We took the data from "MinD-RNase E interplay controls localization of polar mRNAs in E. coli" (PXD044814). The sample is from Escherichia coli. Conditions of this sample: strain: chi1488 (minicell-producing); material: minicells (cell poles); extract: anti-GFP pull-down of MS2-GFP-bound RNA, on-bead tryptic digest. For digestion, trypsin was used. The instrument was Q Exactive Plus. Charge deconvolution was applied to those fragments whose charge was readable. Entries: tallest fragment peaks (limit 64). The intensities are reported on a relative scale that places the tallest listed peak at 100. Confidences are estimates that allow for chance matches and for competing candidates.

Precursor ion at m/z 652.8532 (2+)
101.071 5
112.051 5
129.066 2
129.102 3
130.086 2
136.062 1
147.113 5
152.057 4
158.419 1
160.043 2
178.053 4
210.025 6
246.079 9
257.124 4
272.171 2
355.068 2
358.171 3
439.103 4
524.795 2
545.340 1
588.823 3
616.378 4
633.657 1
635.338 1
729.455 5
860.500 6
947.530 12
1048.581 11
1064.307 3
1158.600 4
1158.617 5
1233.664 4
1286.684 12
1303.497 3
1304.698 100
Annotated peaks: 147.113 = y1 +K; 545.340 = y4 +RLE; 616.378 = y5 +A; 729.455 = y6 +I; 860.500 = y7 +M; 947.530 = y8 +S; 1048.581 = y9 +T; 524.795 = y9(2+); 588.823 = y10(2+) +Q; 1233.664 = y11 +G; 129.066 = b2 +AG; 257.124 = b3 +Q; 358.171 = b4 +T; 1158.600 = b11; 129.102 = y1-H2O; 130.086 = y1-NH3; 1158.617 = y10-H2O; 101.071 = a2; 1304.698 = parent
Leading candidate: AGQTSMIARLEK (confidence 0.99)
Precursor error: +0.0 ppm
Explained intensity: 75%
Bonds covered: 9 of 11
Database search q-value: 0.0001
Protein: Fructose-bisphosphate aldolase class 2 (fbaA, P0AB72)
Taxon: Escherichia coli